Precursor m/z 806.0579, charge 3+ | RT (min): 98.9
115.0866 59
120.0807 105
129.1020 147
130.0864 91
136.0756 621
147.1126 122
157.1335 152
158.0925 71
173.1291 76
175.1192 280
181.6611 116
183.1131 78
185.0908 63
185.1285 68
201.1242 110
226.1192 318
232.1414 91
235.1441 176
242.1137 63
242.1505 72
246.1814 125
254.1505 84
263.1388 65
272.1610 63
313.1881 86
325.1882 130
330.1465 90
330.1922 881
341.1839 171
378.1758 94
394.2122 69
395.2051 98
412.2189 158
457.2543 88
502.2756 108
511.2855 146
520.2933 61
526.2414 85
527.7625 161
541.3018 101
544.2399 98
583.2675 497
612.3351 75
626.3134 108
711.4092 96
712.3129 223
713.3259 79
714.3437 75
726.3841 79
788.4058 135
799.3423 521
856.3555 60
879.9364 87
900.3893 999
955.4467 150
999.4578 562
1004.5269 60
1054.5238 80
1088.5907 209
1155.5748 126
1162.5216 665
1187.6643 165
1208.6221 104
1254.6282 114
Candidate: LSPSGVAVDSAGNVYVTSEGMYGR (prob. 0.99)
Modifications: none
Formula: C103H162N28O37S
Precursor error: +5.9 ppm
Share of listed intensity explained: 58%
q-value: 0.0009
Precursor neutral mass: 2415.152 Da
Residues whose order the peaks leave open: L1-S2, P3-V6, D9-N13
Labelled peaks: 900.3893: y8, 1162.5216: y10, 136.0756: Imm-Y, 999.4578: y9, 799.3423: y7, 583.2675: y5, 175.1192: y1, 712.3129: y6, 235.1441: internal-VY-CO, 341.1839: internal-PSGV, 412.2189: internal-PSGVA, 511.2855: internal-PSGVAV, 1155.5748: b13, 1254.6282: b14, 201.1242: b2, 541.3018: b6, 395.2051: y3, 711.4092: b8, 378.1758: y3-NH3, 232.1414: y2, 526.2414: y4, 183.1131: b2-H2O, 173.1291: a2, 612.3351: b7, 158.0925: y1-NH3, 263.1388: internal-VY, 185.0908: internal-SP, 242.1137: internal-PSG

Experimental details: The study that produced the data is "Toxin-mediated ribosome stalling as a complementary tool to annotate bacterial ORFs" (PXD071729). Sample organism: Mycobacterium tuberculosis H37Rv. The proteins underwent trypsin digestion. What were the spectra measured on? Orbitrap Eclipse.